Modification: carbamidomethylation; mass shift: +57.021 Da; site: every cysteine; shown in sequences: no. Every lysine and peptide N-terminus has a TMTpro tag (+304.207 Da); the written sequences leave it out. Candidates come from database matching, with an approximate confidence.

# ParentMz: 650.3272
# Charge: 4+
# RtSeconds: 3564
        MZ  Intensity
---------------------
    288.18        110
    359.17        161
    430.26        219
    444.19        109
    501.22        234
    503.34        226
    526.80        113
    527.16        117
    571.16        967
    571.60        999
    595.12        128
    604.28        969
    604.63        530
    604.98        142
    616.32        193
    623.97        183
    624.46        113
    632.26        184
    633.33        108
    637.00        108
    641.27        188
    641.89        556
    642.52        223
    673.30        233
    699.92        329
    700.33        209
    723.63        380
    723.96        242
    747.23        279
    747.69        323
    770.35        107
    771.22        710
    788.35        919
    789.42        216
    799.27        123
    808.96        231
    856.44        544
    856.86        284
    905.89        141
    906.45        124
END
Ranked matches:
  N[+0.9840]GEGVHHIAFGTADVDGDAAAIR, likely, 80%
Precursor neutral mass: 2597.280 Da
Fragment annotation: 288.18 = y2; 359.17 = y3; 430.26 = y4; 444.19 = y9++; 501.22 = y5; 571.60 = b14+++; 604.28 = b15+++; 616.32 = y6; 673.30 = y7; 699.92 = b18+++; 723.63 = b19+++; 747.69 = b20+++; 770.35 = y8-H2O; 771.22 = b21+++; 788.35 = y8; 789.42 = y8 M+1; 808.96 = b22+++; 856.44 = b14++; 905.89 = b15++

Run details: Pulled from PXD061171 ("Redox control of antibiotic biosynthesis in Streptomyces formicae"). Organism: Streptomyces formicae. Sample conditions: material: whole-cell biomass; medium: SFM agar; time: 5 days growth. Proteins were proteolysed with trypsin. Acquisition details: instrument Orbitrap Eclipse, fragmentation CID. MS2 resolution: low (0.5 m/z tolerance).